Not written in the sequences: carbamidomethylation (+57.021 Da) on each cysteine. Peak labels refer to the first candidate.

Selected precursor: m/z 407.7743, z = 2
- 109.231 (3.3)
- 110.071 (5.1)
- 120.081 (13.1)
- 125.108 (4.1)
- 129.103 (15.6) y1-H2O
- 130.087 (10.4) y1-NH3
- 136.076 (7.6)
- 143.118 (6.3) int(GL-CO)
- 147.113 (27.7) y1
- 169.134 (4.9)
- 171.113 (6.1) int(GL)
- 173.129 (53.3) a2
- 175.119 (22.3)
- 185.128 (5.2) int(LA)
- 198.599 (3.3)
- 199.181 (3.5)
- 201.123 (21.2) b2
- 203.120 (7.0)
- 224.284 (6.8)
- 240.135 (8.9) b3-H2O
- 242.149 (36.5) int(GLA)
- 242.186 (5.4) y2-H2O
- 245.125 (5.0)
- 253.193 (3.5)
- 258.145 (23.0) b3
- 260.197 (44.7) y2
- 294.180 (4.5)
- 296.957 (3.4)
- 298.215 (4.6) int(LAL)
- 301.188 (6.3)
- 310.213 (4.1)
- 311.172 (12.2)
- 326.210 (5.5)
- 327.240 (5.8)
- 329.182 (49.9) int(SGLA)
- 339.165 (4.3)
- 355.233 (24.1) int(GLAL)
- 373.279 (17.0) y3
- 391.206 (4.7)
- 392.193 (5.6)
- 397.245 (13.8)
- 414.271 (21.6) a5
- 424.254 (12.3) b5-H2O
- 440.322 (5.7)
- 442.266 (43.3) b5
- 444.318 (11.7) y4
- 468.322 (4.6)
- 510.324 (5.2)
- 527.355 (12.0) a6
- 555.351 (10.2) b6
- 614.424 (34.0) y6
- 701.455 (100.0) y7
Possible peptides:
- ISGLALLK: very high, 99%
Chemical formula: C38H71N9O10
Calculated monoisotopic mass: 813.5324 Da
Precursor mass error: +2.0 ppm
Intensity explained: 78%
Bond coverage: 7 of 7
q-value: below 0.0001
Taxon: Chlamydomonas reinhardtii

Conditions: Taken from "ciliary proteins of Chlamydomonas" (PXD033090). The biological material was derived from Chlamydomonas reinhardtii. Sample conditions: strain: 21gr (CC-1690, mt+); genotype: wild type; material: cilia. Digestion protease: trypsin. MS2 spectra: HCD, acquired on Q Exactive HF.